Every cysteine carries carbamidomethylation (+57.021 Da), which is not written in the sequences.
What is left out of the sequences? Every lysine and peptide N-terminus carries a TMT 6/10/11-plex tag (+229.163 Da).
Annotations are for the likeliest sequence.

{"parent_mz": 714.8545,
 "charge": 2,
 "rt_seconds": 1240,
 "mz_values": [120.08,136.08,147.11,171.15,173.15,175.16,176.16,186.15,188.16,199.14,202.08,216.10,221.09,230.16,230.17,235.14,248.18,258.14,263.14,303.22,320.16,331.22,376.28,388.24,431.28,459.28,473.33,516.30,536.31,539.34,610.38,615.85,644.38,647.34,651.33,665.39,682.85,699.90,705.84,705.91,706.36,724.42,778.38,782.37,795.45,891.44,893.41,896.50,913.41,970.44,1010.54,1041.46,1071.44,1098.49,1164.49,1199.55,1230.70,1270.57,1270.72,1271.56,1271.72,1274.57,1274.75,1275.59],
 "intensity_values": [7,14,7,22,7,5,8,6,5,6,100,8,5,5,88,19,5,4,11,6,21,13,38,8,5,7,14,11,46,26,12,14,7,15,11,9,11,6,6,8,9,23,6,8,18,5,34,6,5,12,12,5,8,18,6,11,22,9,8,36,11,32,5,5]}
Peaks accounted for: 376.28: y1, 536.31: y2, 651.33: y3, 782.37: y4, 913.41: y5, 970.44: y6, 1041.46: y7, 1098.49: y8, 331.22: b1, 388.24: b2, 459.28: b3, 516.30: b4, 647.34: b5, 778.38: b6, 893.41: b7, 303.22: a1, 431.28: a3, 705.84: parent-H2O++, 230.17: cleaved tag
Rank 1: TGAGMMDCK
Confidence: secure
Formula: C52[13C]8H103N13[15N]2O18S3; Mass error: -2.3 ppm; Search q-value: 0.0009; Specificity: one end was not made by the enzyme

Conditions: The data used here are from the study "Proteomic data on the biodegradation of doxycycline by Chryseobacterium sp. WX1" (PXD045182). Organism(s): Chryseobacterium sp. P567. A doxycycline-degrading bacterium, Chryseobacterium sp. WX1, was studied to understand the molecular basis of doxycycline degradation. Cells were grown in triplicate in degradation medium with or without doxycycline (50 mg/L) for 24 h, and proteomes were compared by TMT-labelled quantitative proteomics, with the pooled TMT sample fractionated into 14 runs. Experimental condition: strain: WX1; material: cells; time: 24 h; medium: doxycycline degradation medium. The protease here was trypsin. Run on Orbitrap Exploris 480, fragmented with HCD.